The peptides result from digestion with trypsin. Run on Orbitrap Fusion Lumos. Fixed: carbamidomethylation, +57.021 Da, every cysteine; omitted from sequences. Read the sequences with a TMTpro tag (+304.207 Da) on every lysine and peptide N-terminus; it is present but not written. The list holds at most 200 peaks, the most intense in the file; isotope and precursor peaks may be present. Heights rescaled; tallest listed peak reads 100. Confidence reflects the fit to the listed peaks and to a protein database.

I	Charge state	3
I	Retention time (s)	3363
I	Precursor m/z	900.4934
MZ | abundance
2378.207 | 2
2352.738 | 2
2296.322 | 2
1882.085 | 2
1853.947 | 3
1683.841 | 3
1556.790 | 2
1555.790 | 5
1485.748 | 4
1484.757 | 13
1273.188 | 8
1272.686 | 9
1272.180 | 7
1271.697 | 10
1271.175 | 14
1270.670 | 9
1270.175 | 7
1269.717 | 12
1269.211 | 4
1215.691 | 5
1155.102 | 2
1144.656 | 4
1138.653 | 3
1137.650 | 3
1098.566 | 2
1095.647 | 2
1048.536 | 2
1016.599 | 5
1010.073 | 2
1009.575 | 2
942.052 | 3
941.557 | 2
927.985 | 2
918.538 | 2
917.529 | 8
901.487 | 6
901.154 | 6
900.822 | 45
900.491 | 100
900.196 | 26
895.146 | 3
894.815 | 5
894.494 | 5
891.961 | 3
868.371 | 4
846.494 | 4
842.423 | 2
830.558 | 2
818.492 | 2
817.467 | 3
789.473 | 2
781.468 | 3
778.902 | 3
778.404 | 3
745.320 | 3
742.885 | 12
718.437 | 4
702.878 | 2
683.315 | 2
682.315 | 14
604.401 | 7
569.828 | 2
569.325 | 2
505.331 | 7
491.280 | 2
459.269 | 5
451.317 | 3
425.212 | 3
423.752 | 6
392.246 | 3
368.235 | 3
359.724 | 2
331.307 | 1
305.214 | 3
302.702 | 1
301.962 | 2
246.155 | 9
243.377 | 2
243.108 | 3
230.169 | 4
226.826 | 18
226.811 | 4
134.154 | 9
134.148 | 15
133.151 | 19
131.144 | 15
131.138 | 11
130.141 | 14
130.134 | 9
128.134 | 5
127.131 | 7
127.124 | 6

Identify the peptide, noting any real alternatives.
SLVNQAVQAPSKADQESYR
Assignment confidence: 0.99

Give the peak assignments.
reporter ion = 127.124, reporter ion = 127.131, reporter ion = 128.134, reporter ion = 130.134, reporter ion = 130.141, reporter ion = 131.138, reporter ion = 131.144, reporter ion = 133.151, reporter ion = 134.148, reporter ion = 134.154, int. NQ = 243.108, tag ion = 305.214, b1 = 392.246, y3 = 425.212, b2 = 505.331, b3 = 604.401, y5 = 682.315, y5 isotope = 683.315, b4 = 718.437, y10 2+ = 742.885, y11 2+ = 778.404, y11 2+ isotope = 778.902, y12 2+ = 842.423, b5 = 846.494, y7 = 868.371, y13 2+ = 891.961, precursor-H2O 3+ = 894.494, precursor-NH3 3+ = 894.815, precursor-NH3 3+ isotope = 895.146, precursor 3+ = 900.491, precursor 3+ isotope = 900.822, precursor 3+ 2nd isotope = 901.154, precursor 3+ 3rd isotope = 901.487, b6 = 917.529, b6 isotope = 918.538, b14 2+ = 1009.575, b14 2+ isotope = 1010.073, b7 = 1016.599, y16 2+ = 1048.536, b8 = 1144.656, b9 = 1215.691, y10 = 1484.757, y10 isotope = 1485.748, y11 = 1555.790, y11 isotope = 1556.790, y12 = 1683.841, y14 = 1853.947

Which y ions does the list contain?
y3, y5, y7, y10, y11, y12, y13, y14 and y16.

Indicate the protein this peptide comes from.
Branched-chain amino acid transport system substrate-binding protein (livJ, Q6MGQ1), residues 76 to 94.